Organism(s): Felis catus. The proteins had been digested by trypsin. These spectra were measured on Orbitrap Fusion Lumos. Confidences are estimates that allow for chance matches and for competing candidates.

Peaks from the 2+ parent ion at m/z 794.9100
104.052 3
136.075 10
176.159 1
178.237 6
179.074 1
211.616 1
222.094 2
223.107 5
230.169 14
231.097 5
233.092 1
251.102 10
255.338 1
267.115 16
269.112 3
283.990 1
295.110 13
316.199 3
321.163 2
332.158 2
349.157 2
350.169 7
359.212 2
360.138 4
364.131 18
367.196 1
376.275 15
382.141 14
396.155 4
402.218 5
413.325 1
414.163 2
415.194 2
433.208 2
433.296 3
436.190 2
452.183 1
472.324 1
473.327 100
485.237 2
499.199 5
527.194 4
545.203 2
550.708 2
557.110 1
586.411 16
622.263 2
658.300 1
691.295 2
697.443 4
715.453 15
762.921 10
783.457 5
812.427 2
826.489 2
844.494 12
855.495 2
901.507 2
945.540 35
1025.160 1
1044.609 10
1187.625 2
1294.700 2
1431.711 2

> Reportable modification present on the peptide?
Yes, modified as follows: a TMT 6/10/11-plex tag on K11.

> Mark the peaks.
[(376.275, "y1 +K(+229.16)"), (473.327, "y2 +P"), (586.411, "y3 +L"), (715.453, "y4 +E"), (844.494, "y5 +E"), (945.540, "y6 +T"), (1044.609, "y7 +V"), (1294.700, "y9 +SY"), (295.110, "b2 +MY"), (382.141, "b3 +S"), (545.203, "b4 +Y"), (697.443, "y4-H2O"), (826.489, "y5-H2O"), (364.131, "b3-H2O"), (527.194, "b4-H2O"), (267.115, "a2"), (223.107, "internal YS-CO"), (231.097, "internal TE"), (233.092, "internal YS-H2O"), (251.102, "internal YS"), (332.158, "internal SYV-H2O"), (350.169, "internal SYV"), (360.138, "internal TEE"), (396.155, "internal YSY-H2O"), (414.163, "internal YSY"), (104.052, "imm. M"), (136.075, "imm. Y"), (230.169, "tag ion")]

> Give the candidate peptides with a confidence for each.
1. MYSYVTEELPK(+229.16) (confidence 99%)

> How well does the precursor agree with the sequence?
Error in ppm: -0.2 (calculated m/z 794.9101).

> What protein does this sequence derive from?
S-formylglutathione hydrolase (ESD, A0ABI7ZFB1), residues 120 to 130.

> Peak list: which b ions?
b2, b3 and b4.